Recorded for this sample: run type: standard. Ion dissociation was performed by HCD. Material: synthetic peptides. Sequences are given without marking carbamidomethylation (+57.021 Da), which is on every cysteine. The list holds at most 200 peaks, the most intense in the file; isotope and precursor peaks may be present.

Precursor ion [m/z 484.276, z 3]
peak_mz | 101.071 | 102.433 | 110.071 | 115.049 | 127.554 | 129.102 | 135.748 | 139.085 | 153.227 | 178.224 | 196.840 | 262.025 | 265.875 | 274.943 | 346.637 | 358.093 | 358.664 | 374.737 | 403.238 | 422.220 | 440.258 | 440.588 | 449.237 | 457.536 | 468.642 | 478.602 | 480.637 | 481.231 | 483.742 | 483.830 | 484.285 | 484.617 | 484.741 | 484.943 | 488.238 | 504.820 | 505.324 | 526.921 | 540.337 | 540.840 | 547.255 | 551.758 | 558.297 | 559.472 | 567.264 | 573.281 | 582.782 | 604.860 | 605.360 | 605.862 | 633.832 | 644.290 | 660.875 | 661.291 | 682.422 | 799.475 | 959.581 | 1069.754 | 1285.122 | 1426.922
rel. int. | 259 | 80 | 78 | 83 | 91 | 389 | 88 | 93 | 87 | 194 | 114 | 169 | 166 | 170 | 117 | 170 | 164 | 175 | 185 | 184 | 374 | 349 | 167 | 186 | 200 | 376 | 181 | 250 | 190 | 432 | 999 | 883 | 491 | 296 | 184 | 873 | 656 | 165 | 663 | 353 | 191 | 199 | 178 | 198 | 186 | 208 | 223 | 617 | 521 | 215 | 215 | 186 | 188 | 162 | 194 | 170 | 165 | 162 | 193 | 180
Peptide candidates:
1. GGQEAPTKPKGRPK: 0.90
Modified residues: none | Formula: C62H107N21O19 | Calculated mass: 1449.8052 Da | Backbone bonds with an ion: 4 of 13 | Residues whose order the peaks leave open: P6-K14
Fragment annotation: 504.820 y9^2; 540.337 y10^2; 505.324 y9^2 iso1; 604.860 y11^2; 605.360 y11^2 iso1; 129.102 y1-18; 478.602 precursor-17^3; 440.258 y4-17; 540.840 y10^2 iso1; 101.071 imm Q; 605.862 y11^2 iso2; 115.049 b2